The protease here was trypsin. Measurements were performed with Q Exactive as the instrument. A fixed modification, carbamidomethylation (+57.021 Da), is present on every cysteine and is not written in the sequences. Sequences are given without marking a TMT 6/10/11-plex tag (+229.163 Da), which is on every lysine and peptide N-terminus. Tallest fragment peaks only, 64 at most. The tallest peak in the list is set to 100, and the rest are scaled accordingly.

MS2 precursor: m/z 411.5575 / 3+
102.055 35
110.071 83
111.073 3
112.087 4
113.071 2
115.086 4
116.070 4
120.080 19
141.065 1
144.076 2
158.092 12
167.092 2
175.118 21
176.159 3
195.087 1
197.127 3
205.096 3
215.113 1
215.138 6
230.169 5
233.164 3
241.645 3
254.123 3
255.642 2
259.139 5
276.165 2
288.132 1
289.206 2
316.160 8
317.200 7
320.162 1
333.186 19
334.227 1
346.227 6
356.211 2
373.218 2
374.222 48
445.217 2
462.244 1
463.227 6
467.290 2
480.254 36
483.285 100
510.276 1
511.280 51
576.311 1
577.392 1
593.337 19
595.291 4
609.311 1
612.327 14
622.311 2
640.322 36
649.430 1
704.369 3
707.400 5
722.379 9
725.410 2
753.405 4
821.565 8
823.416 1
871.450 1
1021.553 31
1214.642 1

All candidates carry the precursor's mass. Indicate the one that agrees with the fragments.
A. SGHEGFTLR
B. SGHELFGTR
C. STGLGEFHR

B.

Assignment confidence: 0.99
Fragment ions: 102.055 (imm E), 110.071 (imm H), 111.073 (imm H 13C), 112.087 (imm R-NH3), 120.080 (imm F), 158.092 (y1-NH3+), 167.092 (GH-CO internal), 175.118 (y1+), 195.087 (GH internal), 205.096 (FG internal), 230.169 (intact tag), 259.139 (y2-NH3+), 276.165 (y2+), 289.206 (a1+), 316.160 (y3-NH3+), 317.200 (b1+), 333.186 (y3+), 346.227 (a2+), 356.211 (b2-H2O+), 374.222 (b2+), 462.244 (y4-H2O+), 463.227 (y4-NH3+), 480.254 (y4+), 483.285 (a3+), 511.280 (b3+), 576.311 (y5-NH3+), 593.337 (y5+), 612.327 (a4+), 622.311 (b4-H2O+), 640.322 (b4+), 704.369 (y6-H2O+), 722.379 (y6+), 725.410 (a5+), 753.405 (b5+)